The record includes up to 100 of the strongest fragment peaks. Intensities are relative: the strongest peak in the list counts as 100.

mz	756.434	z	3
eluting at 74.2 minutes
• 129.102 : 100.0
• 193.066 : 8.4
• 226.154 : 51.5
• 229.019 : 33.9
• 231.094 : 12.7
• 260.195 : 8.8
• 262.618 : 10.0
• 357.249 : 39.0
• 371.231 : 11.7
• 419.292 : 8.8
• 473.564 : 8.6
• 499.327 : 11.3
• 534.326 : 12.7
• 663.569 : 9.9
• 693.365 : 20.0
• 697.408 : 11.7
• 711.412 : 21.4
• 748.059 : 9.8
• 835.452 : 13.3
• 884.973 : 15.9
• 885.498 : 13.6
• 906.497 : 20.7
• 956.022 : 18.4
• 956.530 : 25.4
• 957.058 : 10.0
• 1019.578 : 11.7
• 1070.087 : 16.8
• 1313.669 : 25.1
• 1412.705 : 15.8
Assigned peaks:
260.195,y2
357.249,y3
499.327,b5
534.326,y9++
835.452,y15++
884.973,y16++
906.497,b17++
956.022,b18++
956.530,b18++ M+1
1019.578,y19++
1070.087,y20++
Candidate sequences:
1) KTAVVVGTITDDVRVQEVPKL | 90%
Modified residues: none | Monoisotopic mass: 2266.2896 Da | Bond coverage: 8 of 20 | Protein: Large ribosomal subunit protein eL18 (RPL18, Q07020) | Protein's organism: Homo sapiens | Order taken from the database: A3-V5, G7-D12, V13-E17, K20-L21

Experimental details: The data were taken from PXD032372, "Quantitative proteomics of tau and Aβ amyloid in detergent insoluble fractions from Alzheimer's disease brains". The sample is from Homo sapiens. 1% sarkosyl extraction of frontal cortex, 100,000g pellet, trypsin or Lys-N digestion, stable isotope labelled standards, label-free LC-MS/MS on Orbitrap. Conditions of this sample: material: frontal cortex; clinical group: Alzheimer's disease. Proteolytic enzyme: Lys-N. Peptides were fragmented with HCD and the spectra were recorded on Orbitrap Eclipse.